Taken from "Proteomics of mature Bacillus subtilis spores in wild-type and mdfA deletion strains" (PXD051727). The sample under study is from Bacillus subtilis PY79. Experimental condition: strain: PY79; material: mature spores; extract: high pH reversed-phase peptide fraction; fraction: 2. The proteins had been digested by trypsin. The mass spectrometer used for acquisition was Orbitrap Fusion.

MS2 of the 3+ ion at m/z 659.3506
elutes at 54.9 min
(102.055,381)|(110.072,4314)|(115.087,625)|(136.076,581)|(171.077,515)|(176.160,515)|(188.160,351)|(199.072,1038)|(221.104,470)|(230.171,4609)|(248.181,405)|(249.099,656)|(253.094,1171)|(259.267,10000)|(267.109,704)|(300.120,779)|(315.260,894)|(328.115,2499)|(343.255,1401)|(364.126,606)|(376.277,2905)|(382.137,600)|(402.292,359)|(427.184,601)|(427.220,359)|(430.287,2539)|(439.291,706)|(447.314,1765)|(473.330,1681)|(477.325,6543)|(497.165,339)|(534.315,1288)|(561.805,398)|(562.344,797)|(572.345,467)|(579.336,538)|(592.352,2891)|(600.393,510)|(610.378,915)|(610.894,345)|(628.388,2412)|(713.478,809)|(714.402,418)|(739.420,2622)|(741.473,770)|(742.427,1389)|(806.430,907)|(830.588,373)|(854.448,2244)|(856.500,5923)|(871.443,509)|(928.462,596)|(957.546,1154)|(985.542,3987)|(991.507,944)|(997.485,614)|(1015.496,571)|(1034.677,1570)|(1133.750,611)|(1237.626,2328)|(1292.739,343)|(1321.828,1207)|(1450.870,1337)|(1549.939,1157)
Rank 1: [TMT6plex]-LSPTIDEHDFN[Deamidated]TK[TMT6plex] - very strong
Modified residues: a TMT 6/10/11-plex tag on the N-terminus, deamidation on N11 and a TMT 6/10/11-plex tag on K13 | Elemental formula: C82[13C]8H140N18[15N]2O29 | Precursor mass error: -0.2 ppm | Share of listed intensity explained: 60% | Source protein: Translation initiation factor IF-3 (infC, P55872) | Location: 91-103 | Organism: Bacillus subtilis | Neutral mass: 1975.030 Da | Residues the ladder does not order: P3-T4
Assigned peaks:
mz,ion
376.277,y1
477.325,y2
592.352,y3
739.420,y4
854.448,y5
991.507,y6
343.255,b1
430.287,b2
628.388,b4
741.473,b5
856.500,b6
985.542,b7
561.805,b8++
1237.626,b9
610.378,b4-H2O
315.260,a1
402.292,a2
600.393,a4
713.478,a5
957.546,a7
249.099,int EH-H2O
253.094,int HD
267.109,int EH
364.126,int DEH-H2O
382.137,int DEH
427.220,int PTID
497.165,int DEHD
102.055,Imm-E
110.072,Imm-H
230.171,tag ion